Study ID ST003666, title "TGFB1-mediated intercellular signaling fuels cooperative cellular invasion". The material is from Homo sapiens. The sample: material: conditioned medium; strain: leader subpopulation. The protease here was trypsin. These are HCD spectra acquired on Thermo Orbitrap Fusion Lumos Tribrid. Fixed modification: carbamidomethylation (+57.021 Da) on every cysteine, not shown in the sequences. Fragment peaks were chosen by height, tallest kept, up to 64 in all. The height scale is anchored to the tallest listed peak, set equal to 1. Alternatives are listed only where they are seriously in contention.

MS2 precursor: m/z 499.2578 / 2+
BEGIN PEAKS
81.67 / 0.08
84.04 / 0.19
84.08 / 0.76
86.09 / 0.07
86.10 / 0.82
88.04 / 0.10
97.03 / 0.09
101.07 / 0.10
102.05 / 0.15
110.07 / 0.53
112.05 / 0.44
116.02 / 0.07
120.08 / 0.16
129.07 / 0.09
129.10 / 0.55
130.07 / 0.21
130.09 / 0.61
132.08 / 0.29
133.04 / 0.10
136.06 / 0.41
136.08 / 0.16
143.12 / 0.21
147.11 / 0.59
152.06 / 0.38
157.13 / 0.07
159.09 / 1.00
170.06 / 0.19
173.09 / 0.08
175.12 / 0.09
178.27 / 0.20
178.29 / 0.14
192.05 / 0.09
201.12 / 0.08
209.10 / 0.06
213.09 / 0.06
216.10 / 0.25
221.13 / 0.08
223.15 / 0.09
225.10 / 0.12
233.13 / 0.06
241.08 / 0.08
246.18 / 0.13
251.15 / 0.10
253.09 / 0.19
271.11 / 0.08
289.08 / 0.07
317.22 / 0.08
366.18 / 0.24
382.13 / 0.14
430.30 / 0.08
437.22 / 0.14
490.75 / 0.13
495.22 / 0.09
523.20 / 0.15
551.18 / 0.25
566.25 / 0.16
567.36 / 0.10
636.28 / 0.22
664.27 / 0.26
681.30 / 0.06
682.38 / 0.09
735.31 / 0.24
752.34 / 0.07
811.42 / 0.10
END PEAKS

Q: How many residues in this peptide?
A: The peptide has 8 residues.

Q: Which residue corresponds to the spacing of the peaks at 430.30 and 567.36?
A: Subtraction gives 137.06, which matches the residue mass of histidine (H) (137.06).

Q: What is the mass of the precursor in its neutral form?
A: The m/z less the proton mass (1.00728), all multiplied by 2, is 996.501 Da.

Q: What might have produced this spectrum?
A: WEDHLAVK
Confidence: confident

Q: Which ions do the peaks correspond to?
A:
147.11 y1
246.18 y2
317.22 y3
430.30 y4
567.36 y5
682.38 y6
681.30 b5
752.34 b6
129.10 y1-18
130.09 y1-17
490.75 parent-17^2
366.18 internal DHL
382.13 internal EDH
84.04 E-18 immonium
84.08 K-17 immonium
86.10 L/I immonium
88.04 D immonium
102.05 E immonium
110.07 H immonium
159.09 W immonium

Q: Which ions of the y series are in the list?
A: y1, y2, y3, y4, y5 and y6.

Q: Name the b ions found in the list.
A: b5 and b6.

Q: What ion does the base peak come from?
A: Ion: W immonium. m/z: 159.09. Corresponds to the immonium ion of tryptophan.